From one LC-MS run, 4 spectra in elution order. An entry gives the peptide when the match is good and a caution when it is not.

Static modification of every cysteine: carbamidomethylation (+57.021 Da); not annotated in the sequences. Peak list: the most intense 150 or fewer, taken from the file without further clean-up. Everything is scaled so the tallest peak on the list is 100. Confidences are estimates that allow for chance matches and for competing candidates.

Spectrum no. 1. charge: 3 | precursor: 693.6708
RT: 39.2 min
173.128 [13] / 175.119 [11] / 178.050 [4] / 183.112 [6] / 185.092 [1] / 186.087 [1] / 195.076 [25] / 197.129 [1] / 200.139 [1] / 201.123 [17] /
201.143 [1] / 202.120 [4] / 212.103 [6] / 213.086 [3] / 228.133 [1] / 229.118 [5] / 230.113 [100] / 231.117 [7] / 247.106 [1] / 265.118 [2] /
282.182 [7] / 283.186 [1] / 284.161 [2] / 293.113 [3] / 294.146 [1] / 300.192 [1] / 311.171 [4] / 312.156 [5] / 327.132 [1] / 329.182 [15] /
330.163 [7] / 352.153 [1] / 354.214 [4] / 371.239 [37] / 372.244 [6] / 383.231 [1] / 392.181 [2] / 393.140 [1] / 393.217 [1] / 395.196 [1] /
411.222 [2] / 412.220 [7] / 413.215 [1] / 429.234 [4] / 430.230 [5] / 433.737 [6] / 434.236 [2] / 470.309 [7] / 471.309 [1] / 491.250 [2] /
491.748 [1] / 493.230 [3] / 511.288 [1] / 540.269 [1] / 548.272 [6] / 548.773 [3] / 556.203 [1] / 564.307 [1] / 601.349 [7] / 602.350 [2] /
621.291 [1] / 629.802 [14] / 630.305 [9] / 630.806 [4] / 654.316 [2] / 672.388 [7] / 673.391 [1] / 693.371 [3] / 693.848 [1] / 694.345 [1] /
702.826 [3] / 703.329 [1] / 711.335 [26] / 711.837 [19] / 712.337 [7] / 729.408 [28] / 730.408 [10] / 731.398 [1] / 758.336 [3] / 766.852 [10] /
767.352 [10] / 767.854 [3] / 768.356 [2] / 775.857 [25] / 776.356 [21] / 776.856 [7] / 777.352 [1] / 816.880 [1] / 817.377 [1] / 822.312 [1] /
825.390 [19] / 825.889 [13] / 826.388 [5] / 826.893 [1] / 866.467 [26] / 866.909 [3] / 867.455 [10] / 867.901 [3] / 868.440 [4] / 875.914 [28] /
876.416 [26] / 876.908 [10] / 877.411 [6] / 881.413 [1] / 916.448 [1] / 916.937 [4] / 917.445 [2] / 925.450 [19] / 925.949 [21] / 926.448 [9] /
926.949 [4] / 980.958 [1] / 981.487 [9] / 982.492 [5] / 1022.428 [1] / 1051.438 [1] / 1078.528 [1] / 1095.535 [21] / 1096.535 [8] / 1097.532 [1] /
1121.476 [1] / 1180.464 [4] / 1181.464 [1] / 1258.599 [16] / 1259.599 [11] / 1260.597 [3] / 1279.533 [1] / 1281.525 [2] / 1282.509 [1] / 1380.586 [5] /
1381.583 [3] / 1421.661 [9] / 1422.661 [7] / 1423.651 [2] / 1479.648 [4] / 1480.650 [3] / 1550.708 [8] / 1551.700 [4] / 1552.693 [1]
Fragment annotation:
175.119 → y1 +R
371.239 → y3 +PV
470.309 → y4 +V
601.349 → y5 +M
672.388 → y6 +A
729.408 → y7 +G
866.467 → y8 +H
433.737 → y8²⁺
981.487 → y9 +D
491.250 → y9²⁺
1095.535 → y10 +N
548.272 → y10²⁺
1258.599 → y11 +Y
629.802 → y11²⁺
1421.661 → y12 +Y
711.335 → y12²⁺
1550.708 → y13 +E
775.857 → y13²⁺
825.390 → y14²⁺ +V
875.914 → y15²⁺ +T
925.450 → y16²⁺ +V
230.113 → b2 +TQ
329.182 → b3 +V
430.230 → b4 +T
354.214 → y3-NH3
621.291 → y11-NH3²⁺
702.826 → y12-NH3²⁺
766.852 → y13-H2O²⁺
816.880 → y14-NH3²⁺
866.909 → y15-H2O²⁺
916.448 → y16-H2O²⁺
916.937 → y16-NH3²⁺
980.958 → y17-NH3²⁺
212.103 → b2-H2O
213.086 → b2-NH3
311.171 → b3-H2O
312.156 → b3-NH3
412.220 → b4-H2O
511.288 → b5-H2O
202.120 → a2
173.128 → VT-CO internal
183.112 → VT-H2O internal
197.129 → VP internal
200.139 → QV-CO internal
201.123 → VT internal
228.133 → QV internal
229.118 → VE internal
231.117 → MV internal
265.118 → EY-CO internal
282.182 → VTV-H2O internal
293.113 → EY internal
300.192 → VTV internal
327.132 → YY internal
330.163 → TVE internal
392.181 → VEY internal
393.140 → YND internal
429.234 → VTVE internal
493.230 → TVEY internal
556.203 → YYND internal
283.186 → VTV-H2O internal M+1
372.244 → y3 M+1
434.236 → y8²⁺ M+1
471.309 → y4 M+1
491.748 → y9²⁺ M+1
548.773 → y10²⁺ M+1
602.350 → y5 M+1
630.305 → y11²⁺ M+1
630.806 → y11²⁺ M+2
673.391 → y6 M+1
703.329 → y12-NH3²⁺ M+1
711.837 → y12²⁺ M+1
712.337 → y12²⁺ M+2
730.408 → y7 M+1
767.352 → y13-H2O²⁺ M+1
767.854 → y13-H2O²⁺ M+2
768.356 → y13-H2O²⁺ M+3
776.356 → y13²⁺ M+1
776.856 → y13²⁺ M+2
777.352 → y13²⁺ M+3
817.377 → y14-NH3²⁺ M+1
825.889 → y14²⁺ M+1
826.388 → y14²⁺ M+2
826.893 → y14²⁺ M+3
876.416 → y15²⁺ M+1
917.445 → y16-NH3²⁺ M+1
925.949 → y16²⁺ M+1
926.448 → y16²⁺ M+2
926.949 → y16²⁺ M+3
982.492 → y9 M+1
1096.535 → y10 M+1
1097.532 → y10 M+2
1259.599 → y11 M+1
1260.597 → y11 M+2
1422.661 → y12 M+1
1551.700 → y13 M+1
1552.693 → y13 M+2
Proposed peptide: TQVTVEYYNDHGAMVPVR
Probability correct: 0.75
Competing matches: none

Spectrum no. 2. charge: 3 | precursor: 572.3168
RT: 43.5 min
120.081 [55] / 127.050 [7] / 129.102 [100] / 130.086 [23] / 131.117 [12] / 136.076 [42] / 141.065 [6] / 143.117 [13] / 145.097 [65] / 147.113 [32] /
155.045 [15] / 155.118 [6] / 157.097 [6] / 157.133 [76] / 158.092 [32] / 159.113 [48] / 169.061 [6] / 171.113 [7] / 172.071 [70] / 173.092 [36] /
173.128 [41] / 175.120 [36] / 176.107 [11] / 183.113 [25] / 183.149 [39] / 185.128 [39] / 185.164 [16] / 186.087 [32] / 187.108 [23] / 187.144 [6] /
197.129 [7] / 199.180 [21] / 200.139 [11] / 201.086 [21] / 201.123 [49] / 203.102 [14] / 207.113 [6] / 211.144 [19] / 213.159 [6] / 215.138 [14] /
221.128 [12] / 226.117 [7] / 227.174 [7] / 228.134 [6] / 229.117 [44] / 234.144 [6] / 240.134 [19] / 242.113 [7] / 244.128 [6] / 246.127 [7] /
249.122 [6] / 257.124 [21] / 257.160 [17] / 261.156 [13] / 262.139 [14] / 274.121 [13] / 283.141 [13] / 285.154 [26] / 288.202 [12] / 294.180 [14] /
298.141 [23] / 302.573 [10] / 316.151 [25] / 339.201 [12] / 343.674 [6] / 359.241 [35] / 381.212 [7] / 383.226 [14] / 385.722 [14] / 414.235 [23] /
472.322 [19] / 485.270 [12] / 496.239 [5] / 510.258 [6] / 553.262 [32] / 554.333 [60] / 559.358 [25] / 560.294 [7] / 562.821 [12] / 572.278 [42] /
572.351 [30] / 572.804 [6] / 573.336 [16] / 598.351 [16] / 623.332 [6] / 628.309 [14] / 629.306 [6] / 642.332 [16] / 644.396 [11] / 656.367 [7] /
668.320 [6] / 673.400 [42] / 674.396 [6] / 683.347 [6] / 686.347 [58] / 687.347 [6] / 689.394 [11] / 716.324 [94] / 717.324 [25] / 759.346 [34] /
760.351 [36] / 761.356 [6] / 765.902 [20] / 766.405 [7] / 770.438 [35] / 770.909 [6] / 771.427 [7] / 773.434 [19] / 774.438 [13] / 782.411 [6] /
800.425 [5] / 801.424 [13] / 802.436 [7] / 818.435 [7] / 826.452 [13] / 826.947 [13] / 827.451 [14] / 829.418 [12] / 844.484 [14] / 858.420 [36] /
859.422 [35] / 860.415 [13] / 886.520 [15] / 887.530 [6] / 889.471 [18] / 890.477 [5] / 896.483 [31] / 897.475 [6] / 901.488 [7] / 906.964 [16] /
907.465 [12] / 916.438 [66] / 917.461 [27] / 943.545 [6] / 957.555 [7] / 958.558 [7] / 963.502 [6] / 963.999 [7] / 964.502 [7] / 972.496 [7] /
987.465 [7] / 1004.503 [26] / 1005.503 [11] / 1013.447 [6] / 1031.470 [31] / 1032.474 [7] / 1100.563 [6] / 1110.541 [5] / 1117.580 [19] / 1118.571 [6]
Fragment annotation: none
Proposed peptide: no reliable match

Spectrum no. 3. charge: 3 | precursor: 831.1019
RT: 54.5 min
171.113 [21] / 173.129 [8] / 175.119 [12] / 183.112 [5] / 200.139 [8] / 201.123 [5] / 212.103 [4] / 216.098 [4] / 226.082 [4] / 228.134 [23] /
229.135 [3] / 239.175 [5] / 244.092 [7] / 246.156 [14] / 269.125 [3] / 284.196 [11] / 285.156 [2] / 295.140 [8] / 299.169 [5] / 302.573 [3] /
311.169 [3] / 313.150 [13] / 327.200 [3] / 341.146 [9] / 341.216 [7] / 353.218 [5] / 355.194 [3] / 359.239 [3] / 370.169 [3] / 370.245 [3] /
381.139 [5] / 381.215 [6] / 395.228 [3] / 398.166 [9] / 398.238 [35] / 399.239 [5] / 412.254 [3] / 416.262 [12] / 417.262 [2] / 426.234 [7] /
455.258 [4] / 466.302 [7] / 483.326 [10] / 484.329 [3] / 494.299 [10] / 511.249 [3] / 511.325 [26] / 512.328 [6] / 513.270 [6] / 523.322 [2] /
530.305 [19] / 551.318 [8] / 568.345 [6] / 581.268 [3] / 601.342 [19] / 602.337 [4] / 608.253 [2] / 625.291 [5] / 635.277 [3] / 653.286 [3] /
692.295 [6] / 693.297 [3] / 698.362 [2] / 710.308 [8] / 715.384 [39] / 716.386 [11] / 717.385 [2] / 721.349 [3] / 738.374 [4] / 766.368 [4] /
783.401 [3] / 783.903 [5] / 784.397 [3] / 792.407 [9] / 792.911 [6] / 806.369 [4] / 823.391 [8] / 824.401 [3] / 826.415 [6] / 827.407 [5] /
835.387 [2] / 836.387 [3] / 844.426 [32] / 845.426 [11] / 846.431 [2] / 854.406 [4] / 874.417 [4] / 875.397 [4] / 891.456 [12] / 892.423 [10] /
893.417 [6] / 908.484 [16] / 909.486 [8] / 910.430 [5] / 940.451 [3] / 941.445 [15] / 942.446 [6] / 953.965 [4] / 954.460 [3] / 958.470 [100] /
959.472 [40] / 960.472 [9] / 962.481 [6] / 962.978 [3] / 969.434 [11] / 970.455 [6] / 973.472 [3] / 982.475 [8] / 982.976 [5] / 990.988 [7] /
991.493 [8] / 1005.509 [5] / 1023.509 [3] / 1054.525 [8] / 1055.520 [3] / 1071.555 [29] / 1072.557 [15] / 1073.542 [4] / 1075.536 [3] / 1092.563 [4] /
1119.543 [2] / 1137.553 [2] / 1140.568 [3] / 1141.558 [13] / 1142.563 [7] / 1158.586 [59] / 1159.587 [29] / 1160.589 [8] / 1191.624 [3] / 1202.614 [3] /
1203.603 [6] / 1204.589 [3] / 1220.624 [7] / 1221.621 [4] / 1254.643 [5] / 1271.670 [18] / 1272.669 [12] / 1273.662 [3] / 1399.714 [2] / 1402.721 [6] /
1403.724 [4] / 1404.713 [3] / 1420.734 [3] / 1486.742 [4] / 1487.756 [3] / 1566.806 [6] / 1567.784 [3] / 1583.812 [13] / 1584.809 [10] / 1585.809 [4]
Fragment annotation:
175.119 → y1 +R
246.156 → y2 +A
171.113 → b2 +IG
284.196 → b3 +I
341.216 → b4 +G
892.423 → b8
1005.509 → b9 +I
874.417 → b8-H2O
940.451 → b16-NH3²⁺
Proposed peptide: IGIGICYDIRFQELAM(ox)IYAAR at M+2
Probability correct: 0.15
Competing matches: IGIGICYDIRFQELAM(ox)LYAAR at M+2 0.15
Mass alone cannot separate the I and L versions.

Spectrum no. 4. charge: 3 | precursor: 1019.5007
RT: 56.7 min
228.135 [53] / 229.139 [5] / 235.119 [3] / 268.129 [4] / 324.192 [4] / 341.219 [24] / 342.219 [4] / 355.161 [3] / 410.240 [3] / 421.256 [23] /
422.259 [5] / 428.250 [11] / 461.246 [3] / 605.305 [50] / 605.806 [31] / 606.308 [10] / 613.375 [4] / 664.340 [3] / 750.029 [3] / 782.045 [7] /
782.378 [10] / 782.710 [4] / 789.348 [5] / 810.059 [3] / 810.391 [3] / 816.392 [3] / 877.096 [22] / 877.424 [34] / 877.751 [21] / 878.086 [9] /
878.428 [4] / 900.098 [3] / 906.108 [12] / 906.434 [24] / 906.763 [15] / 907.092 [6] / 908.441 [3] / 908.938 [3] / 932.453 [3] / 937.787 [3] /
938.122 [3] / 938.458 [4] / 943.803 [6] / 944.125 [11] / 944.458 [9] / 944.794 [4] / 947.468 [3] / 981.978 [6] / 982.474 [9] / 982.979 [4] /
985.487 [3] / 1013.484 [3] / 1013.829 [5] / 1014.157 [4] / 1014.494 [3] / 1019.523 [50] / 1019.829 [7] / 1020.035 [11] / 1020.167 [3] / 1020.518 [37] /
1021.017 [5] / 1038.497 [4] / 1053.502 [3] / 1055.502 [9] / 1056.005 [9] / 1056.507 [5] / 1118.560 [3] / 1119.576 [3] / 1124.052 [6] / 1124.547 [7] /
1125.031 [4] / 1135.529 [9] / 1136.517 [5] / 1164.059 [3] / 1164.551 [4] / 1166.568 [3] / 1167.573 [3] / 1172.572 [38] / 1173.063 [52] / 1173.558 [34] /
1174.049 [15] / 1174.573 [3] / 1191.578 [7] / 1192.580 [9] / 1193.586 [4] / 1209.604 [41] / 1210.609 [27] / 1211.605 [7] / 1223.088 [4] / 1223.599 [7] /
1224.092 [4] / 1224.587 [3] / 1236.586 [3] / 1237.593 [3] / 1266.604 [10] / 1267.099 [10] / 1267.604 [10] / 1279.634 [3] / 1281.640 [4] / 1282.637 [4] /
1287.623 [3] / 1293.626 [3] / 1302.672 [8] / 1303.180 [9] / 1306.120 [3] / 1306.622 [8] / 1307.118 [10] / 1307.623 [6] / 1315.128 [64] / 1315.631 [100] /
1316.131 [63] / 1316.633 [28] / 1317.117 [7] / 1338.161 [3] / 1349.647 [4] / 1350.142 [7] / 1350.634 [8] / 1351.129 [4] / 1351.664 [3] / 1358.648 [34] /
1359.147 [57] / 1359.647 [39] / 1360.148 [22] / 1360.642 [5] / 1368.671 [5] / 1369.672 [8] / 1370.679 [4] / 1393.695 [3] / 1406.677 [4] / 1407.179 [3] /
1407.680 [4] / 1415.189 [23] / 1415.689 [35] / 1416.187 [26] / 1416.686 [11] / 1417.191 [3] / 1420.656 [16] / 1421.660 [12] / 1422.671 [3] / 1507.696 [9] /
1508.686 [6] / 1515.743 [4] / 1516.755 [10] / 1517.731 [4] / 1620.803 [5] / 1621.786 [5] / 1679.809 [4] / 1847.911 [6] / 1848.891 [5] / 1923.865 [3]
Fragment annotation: none
Proposed peptide: no confident match

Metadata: Proteogenomic comparison of the nitrogen-fixing actinobacterium Frankia alni in symbiosis (Alnus glutinosa root nodules, 21 days after inoculation) with nitrogen-replete pure cultures grown on propionate and ammonium. Proteins were quantified by spectral counting to find those more or less abundant in nodules. Recorded for this sample: organism: Frankia alni; strain: ACN14a. Cleaved with trypsin. Spectra were acquired on Q Exactive HF.